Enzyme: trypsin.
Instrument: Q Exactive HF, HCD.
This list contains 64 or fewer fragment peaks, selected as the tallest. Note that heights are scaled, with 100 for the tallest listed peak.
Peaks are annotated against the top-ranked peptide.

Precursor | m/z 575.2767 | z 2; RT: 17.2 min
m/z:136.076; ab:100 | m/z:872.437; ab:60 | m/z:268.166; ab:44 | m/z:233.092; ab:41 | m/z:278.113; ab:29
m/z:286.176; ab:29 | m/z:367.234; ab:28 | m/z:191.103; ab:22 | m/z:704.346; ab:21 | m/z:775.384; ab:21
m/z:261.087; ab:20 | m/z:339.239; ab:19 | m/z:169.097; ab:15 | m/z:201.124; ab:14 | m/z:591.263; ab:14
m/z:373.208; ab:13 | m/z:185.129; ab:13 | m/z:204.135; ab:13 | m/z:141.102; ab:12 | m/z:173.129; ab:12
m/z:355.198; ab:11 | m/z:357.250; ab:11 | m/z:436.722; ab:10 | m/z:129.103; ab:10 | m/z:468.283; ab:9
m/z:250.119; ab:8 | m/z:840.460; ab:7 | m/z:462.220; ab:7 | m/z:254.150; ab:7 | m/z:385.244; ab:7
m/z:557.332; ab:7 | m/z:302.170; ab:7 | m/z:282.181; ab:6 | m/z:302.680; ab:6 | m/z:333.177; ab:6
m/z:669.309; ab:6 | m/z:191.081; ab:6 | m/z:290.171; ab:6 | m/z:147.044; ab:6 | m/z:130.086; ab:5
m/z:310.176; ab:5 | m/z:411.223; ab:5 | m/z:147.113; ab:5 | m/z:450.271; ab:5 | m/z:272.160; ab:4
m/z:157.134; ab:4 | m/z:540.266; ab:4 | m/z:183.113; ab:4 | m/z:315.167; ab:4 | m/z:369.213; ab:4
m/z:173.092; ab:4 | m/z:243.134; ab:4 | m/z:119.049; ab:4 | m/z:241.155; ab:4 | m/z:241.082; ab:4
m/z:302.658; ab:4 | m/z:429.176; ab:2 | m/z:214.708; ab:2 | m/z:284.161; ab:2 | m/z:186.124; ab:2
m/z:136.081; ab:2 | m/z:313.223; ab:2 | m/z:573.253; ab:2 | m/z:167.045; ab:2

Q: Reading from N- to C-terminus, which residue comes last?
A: K (lysine).

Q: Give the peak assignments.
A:
* 147.113 = y1 +K
* 204.135 = y2 +G
* 333.177 = y3 +E
* 462.220 = y4 +E
* 591.263 = y5 +E
* 704.346 = y6 +L
* 775.384 = y7 +A
* 872.437 = y8 +P
* 436.722 = y8++
* 278.113 = b2 +YN
* 129.103 = y1-H2O
* 130.086 = y1-NH3
* 186.124 = y2-H2O
* 315.167 = y3-H2O
* 573.253 = y5-H2O
* 261.087 = b2-NH3
* 429.176 = b4-NH3
* 250.119 = a2
* 141.102 = internal PA-CO
* 157.134 = internal AL-CO
* 169.097 = internal PA
* 185.129 = internal AL
* 243.134 = internal LE
* 282.181 = internal PAL
* 411.223 = internal PALE
* 540.266 = internal PALEE
* 669.309 = internal PALEEE
* 136.076 = Y immonium

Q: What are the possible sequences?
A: YNPALEEEGK
Estimated probability: 99%

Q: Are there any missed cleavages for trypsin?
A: No missed sites.